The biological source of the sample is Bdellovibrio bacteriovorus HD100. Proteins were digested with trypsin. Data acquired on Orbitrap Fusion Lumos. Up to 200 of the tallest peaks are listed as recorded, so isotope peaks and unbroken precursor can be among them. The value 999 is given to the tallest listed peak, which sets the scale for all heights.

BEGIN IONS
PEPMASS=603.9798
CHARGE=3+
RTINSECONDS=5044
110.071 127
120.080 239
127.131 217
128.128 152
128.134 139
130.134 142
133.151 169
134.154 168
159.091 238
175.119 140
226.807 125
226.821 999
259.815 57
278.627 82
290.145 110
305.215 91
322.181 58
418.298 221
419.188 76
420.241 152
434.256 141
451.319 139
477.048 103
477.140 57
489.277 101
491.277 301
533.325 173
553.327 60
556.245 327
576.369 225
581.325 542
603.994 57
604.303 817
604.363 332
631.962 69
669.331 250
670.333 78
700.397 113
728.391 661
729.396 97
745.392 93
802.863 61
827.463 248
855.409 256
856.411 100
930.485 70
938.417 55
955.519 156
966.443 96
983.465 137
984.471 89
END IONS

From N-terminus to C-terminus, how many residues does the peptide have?
11 residues.

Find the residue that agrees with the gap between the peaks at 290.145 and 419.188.
The match is glutamate (E): gap 129.043, residue mass 129.043.

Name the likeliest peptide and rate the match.
  (tmtpro)-EFFVQWLHEDR (0.99)

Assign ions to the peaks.
mz,ion
110.07,imm(H)
120.08,imm(F)
127.13,reporter ion
128.13,reporter ion
128.13,reporter ion
130.13,reporter ion
133.15,reporter ion
134.15,reporter ion
159.09,imm(W)
175.12,y1
278.63,y4^2
290.15,y2
305.22,cleaved tag
419.19,y3
434.26,b1
553.33,a2
556.25,y4
581.33,b2
669.33,y5
670.33,y5+i
700.40,a3
728.39,b3
729.40,b3+i
827.46,b4
855.41,y6
856.41,y6+i
955.52,b5
966.44,y7-NH3
983.47,y7
984.47,y7+i

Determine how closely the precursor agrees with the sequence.
Computed m/z 603.9796, giving +0.3 ppm error.